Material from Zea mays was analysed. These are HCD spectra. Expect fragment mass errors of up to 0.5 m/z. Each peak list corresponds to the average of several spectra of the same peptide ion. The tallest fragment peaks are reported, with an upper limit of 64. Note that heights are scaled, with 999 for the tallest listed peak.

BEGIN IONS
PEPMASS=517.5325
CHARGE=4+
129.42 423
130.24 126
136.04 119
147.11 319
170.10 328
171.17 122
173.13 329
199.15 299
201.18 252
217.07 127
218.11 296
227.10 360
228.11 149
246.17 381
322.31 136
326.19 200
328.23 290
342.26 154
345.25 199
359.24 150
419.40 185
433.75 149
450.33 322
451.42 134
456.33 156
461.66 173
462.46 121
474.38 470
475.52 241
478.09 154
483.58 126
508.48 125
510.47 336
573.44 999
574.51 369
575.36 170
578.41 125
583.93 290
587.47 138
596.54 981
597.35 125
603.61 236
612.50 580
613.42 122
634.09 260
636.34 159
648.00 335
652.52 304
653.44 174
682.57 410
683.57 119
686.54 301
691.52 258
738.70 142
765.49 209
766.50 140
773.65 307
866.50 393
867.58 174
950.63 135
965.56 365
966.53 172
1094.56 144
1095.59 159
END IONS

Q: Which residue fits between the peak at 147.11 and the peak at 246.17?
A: Gap: 99.06 | Match: valine (V) | Residue mass: 99.07

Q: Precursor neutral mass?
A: Neutral mass = 4 × (m/z − 1.00728) = 2066.101 Da.

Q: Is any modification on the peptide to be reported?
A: No, nothing to report.

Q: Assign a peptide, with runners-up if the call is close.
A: KSELGHQGLSEGASLVEVVK [0.99]

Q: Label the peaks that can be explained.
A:
147.11: y1+
246.17: y2+
474.38: y4+
573.44: y5+
686.54: y6+
773.65: y7+
652.52: b6+
419.40: b8++
950.63: b9+
583.93: b11++
612.50: b12++
648.00: b13++
691.52: b14++
456.33: y4-H2O+
199.15: b2-NH3+
510.47: b10-H2O++
603.61: b12-H2O++
682.57: b14-H2O++
173.13: b3++ or y3++
328.23: b3-NH3+ or y3-NH3+
345.25: y3+ or b3+
574.51: y5+ iso1

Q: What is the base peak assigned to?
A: That peak, m/z 573.44, is y5+: the last 5 residues (VEVVK), charge 1+.

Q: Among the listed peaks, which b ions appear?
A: b6, b8, b9, b11, b12, b13 and b14.